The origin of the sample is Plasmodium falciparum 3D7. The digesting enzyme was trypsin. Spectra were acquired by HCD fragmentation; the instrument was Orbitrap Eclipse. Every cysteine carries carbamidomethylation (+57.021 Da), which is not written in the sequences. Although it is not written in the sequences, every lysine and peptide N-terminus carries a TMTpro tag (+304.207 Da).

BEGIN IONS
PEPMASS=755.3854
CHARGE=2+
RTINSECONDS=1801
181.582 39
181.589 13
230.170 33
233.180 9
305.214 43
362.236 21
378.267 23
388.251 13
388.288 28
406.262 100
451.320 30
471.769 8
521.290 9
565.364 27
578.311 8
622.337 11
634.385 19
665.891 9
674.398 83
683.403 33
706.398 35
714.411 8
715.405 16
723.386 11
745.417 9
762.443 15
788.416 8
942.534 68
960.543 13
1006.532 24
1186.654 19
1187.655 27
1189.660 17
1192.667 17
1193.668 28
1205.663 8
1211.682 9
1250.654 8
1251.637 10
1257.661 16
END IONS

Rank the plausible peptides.
TPM(+15.99)QS(+79.97)NK [99%]

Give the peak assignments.
m/z 406.262: b1
m/z 305.214: tag ion
m/z 706.398: p-H3PO4++
m/z 451.320: y1
m/z 565.364: y2
m/z 1006.532: y6-H3PO4
m/z 378.267: a1
m/z 634.385: y3-H3PO4
m/z 762.443: y4-H3PO4
m/z 723.386: p-CH4SO++
m/z 714.411: b4-CH4SO